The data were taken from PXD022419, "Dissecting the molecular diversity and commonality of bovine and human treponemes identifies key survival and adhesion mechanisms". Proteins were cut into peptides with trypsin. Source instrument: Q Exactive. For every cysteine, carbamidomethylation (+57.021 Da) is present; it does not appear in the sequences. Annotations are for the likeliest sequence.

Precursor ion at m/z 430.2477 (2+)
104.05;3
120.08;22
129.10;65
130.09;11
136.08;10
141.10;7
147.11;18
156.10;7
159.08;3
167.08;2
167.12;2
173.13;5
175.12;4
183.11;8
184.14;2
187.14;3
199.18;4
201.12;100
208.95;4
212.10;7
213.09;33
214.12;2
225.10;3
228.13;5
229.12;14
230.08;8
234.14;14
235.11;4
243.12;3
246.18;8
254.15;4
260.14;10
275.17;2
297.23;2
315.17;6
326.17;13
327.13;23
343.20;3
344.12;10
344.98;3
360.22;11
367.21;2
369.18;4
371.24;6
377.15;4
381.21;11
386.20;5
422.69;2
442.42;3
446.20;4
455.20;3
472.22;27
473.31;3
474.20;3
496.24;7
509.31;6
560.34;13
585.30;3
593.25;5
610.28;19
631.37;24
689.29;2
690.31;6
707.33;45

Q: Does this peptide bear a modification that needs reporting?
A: Modifications to report: none.

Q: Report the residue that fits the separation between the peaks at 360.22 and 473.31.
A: The interval measures 113.09 and matches leucine or isoleucine (L/I), residue mass 113.08.

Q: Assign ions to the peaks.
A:
147.11,y(1) +K
246.18,y(2) +V
360.22,y(3) +N
473.31,y(4) +L
560.34,y(5) +S
631.37,y(6) +A
229.12,b(2) +DL
129.10,y(1)-H2O
130.09,y(1)-NH3
343.20,y(3)-NH3
369.18,b(4)-H2O
201.12,a(2)
315.17,internal SLN
386.20,internal ASLN

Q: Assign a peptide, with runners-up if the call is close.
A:
#1 DLASLNVK (prob. 99%)
Likely interfering peptide: KMPDIPNDFSK (3+), giving y(2) 234.14, b(2) 260.14, y(3) 381.21, b(4) 472.22, y(4) 496.24, b(5) 585.30, y(5) 610.28, y(6) 707.33